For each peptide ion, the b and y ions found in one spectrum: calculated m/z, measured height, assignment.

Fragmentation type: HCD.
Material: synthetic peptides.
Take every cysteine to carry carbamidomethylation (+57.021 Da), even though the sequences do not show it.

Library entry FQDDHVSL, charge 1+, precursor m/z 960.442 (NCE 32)
276.1343  7 b2
391.1612  3 b3
455.2613  11 y4
506.1881  10 b4
570.2882  4 y5
643.2471  100 b5
685.3151  4 y6
742.3155  48 b6
813.3737  1 y7
829.3475  14 b7

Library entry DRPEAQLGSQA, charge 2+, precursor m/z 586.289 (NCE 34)
218.1135  21 y2
272.1353  19 b2
285.1375  4 b5 2+
305.1456  8 y3
349.1668  22 b6 2+
362.1670  4 y4
369.1881  2 b3
405.7089  12 b7 2+
434.2196  12 b8 2+
475.2511  5 y5
477.7356  5 b9 2+
498.2307  19 b4
569.2678  29 b5
697.3264  100 b6
810.4105  45 b7
867.4319  44 b8
900.4421  1 y9
954.4639  23 b9

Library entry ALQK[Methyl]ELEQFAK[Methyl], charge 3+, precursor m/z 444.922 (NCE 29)
161.1284  27 y1
185.1284  33 b2
232.1656  23 y2
254.1499  8 y4 2+
379.2340  46 y3
507.2926  53 y4
510.7899  26 y8 2+
574.8192  100 y9 2+
584.3402  41 b5
631.3611  32 y10 2+
636.3351  24 y5
697.4243  30 b6
749.4192  8 y6
826.4669  6 b7
878.4618  18 y7

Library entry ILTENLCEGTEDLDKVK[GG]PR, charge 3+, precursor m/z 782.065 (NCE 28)
175.1190  4 y1
227.1754  23 b2
272.1717  11 y2
328.2231  6 b3
514.3096  13 y3
542.8091  2 y8 2+
571.3086  6 b5
613.3780  7 y4
684.3926  3 b6
686.3650  20 y11 2+
741.4730  8 y5
750.8863  16 y12 2+
830.9016  57 y13 2+
856.4999  6 y6
887.4436  28 y14 2+
944.4651  45 y15 2+
969.5840  6 y7
1008.9864  25 y16 2+
1059.5103  100 y17 2+
1084.6110  6 y8
1116.0522  14 y18 2+
1213.6536  4 y9
1371.7227  7 y11
1500.7653  3 y12

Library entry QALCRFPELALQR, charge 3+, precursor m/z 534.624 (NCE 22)
175.1190  3 y1
200.1030  19 b2
208.6344  3 y3 2+
244.1530  10 y4 2+
300.6950  19 y5 2+
303.1775  13 y2
313.1870  13 b3
388.6972  6 b6 2+
413.7427  42 y7 2+
416.2616  45 y3
487.2987  87 y4
558.2869  6 b9 2+
565.3275  52 y9 2+
593.8055  3 b10 2+
600.3828  61 y5
645.3428  81 y10 2+
701.8848  100 y11 2+
729.4254  19 y6
737.4034  26 y12 2+
776.3872  3 b6
826.4781  35 y7

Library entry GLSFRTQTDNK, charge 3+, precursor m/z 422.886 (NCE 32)
147.1128  33 y1
171.1128  30 b2
258.1448  4 b3
261.1557  72 y2
376.1827  6 y3
405.2133  1 b4
431.7225  6 y7 2+
477.2303  10 y4
505.2567  16 y8 2+
548.7727  100 y9 2+
706.3366  6 y6
862.4377  3 y7

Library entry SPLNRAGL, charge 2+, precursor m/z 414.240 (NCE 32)
132.1019  8 y1
185.0921  14 b2
189.1234  3 y2
298.1761  2 b3
322.1979  1 y6 2+
370.7243  44 y7 2+
416.2616  5 y4
530.3045  72 y5
643.3886  100 y6
696.3787  2 b7
740.4413  13 y7

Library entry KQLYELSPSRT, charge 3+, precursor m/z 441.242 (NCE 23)
230.6293  45 y4 2+
274.1454  19 y5 2+
330.6874  2 y6 2+
331.6790  5 b5 2+
363.1987  6 y3
370.2449  4 b3
388.2211  3 b6 2+
431.7371  16 b7 2+
460.2514  100 y4
533.3082  7 b4
547.2834  32 y5
660.3675  5 y6
662.3508  35 b5
775.4349  22 b6
862.4669  5 b7